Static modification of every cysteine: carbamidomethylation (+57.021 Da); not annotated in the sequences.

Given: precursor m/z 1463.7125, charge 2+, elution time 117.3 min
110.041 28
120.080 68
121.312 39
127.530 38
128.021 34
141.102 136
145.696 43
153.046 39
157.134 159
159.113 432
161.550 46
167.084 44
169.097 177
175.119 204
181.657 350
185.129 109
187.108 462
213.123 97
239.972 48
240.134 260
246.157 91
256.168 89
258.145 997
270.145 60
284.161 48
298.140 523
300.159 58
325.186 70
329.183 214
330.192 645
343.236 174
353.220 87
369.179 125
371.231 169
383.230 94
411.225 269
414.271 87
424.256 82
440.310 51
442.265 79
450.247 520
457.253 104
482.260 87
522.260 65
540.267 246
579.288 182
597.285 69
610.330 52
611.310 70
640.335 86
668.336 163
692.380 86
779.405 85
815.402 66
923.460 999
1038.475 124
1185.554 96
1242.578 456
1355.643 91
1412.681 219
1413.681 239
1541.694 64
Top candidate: SVAIAPAELEGAFEEGIGFDGSSIEGFAR, almost certain, 99%
Precursor mass error: +2.5 ppm
Matched intensity: 73%
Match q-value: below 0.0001
Protein's organism: Mycobacterium tuberculosis
Marked peaks: y1 175.119, y2 246.157, y4 450.247, y5 579.288, y6 692.380, y7 779.405, y9 923.460, y10 1038.475, y11 1185.554, y12 1242.578, y13 1355.643, y14 1412.681, b2 187.108, b3 258.145, b4 371.231, b5 442.265, b2-H2O 169.097, b3-H2O 240.134, b4-H2O 353.220, b5-H2O 424.256, a2 159.113, a4 343.236, a5 414.271, int(AI-CO) 157.134, int(AI) 185.129, int(AIA) 256.168, int(PAE) 298.140, int(APAE) 369.179, int(PAEL) 411.225, int(PAELE) 540.267, int(PAELEG) 597.285, immonium F 120.080, y14 iso1 1413.681

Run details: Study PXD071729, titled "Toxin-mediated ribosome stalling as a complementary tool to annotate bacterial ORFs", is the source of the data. Organism(s): Mycobacterium tuberculosis H37Rv. Protease: trypsin. Data acquired on Orbitrap Eclipse.